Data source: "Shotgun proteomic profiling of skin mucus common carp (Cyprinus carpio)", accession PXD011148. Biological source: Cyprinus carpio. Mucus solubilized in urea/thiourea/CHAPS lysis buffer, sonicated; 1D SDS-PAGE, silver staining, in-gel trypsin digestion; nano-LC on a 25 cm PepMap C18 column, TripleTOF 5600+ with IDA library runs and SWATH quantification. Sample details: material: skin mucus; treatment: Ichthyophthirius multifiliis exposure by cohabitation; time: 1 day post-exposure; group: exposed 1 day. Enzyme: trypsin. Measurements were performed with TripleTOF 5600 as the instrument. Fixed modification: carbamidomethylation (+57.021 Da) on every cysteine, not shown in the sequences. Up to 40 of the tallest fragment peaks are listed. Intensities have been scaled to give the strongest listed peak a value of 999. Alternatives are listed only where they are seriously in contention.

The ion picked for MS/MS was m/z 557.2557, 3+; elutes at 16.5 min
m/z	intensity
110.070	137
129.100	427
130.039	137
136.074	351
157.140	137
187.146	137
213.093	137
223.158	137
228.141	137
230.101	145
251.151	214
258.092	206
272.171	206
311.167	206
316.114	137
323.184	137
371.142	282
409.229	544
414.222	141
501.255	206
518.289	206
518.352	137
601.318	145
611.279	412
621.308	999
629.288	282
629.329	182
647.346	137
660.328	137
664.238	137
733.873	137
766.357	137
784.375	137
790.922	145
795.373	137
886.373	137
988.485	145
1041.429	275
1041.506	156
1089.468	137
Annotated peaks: 110.07 [imm. H], 136.07 [imm. Y], 223.16 [a(2)], 251.15 [b(2)], 272.17 [y(2)], 409.23 [y(3)], 414.22 [b(3)], 501.26 [b(4)], 621.31 [y(5)], 766.36 [y(6)-H2O], 784.38 [y(6)], 886.37 [b(7)]
Matches:
* HIYSQPCYPDHPR (prob. 99%)
Mods: only the fixed ones
Formula: C74H104N22O21S
Theoretical neutral mass: 1668.7467 Da
Matched intensity: 39%
Observed mass: 1668.745 Da